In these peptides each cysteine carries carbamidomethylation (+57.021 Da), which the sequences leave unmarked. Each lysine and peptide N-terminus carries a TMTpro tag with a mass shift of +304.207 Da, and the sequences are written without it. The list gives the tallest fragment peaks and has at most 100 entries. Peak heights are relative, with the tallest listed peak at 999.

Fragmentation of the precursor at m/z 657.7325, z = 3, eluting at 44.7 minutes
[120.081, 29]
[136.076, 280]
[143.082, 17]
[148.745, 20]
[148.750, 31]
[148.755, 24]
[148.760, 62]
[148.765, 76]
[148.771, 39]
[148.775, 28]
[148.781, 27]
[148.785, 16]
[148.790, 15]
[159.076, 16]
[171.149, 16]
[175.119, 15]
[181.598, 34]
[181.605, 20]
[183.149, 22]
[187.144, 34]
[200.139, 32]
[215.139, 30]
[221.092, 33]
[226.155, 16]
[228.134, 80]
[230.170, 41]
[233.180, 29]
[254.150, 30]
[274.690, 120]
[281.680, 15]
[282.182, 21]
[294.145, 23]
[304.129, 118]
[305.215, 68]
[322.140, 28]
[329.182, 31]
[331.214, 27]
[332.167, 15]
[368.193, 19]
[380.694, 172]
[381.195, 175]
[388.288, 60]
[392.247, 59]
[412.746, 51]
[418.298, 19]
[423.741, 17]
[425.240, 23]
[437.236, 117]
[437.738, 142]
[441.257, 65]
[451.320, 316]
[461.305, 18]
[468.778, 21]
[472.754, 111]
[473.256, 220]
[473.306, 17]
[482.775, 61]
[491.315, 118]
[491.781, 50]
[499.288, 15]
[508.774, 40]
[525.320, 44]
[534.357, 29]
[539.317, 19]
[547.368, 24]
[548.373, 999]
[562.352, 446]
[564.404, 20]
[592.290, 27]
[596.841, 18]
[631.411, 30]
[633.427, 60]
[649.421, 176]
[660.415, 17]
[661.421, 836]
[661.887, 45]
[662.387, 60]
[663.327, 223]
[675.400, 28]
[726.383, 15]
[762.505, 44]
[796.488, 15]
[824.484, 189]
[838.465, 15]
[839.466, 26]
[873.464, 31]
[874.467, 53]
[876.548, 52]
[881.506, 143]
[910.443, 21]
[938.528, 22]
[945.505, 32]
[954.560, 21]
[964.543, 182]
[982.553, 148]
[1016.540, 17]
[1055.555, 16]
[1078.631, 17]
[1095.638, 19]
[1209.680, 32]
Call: SVAVYGTLNLTPK [firm]
Calculated mass: 1970.1698 Da
Explained intensity: 62%
Bonds covered: 12 of 12
Protein match: Asparagine--tRNA ligase, cytoplasmic (Nars1, Q8BP47)
Protein positions: 189-201
Termini: one end was not made by the enzyme
Residues the ladder does not order: none
Fragment matches:
548.373 → y2
661.421 → b4
562.352 → b3
451.320 → y1
136.076 → Y immonium
824.484 → b5
964.543 → b7-H2O
649.421 → y3
982.553 → b7
881.506 → b6
274.690 → y2²⁺
491.315 → b2
304.129 → int YGT-H2O
228.134 → int LN
305.215 → tag ion
633.427 → a4
392.247 → b1
876.548 → y5
762.505 → y4
187.144 → int TL-CO
221.092 → int YG
1209.680 → b9
200.139 → int LN-CO
329.182 → int TLN
215.139 → int TL
631.411 → y3-H2O
534.357 → a3
322.140 → int YGT
954.560 → a7
1095.638 → b8
473.306 → b2-H2O
159.076 → int GT
796.488 → a5

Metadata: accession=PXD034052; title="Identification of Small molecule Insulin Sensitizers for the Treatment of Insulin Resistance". Taxon: Mus musculus. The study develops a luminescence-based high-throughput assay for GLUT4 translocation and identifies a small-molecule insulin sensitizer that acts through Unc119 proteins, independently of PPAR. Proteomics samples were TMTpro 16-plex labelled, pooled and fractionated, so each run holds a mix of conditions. Conditions of this sample: multiplex: pooled TMTpro-16plex channels of mixed experimental conditions. The protease here was trypsin. Mass spectrometer Orbitrap Eclipse, fragmentation HCD.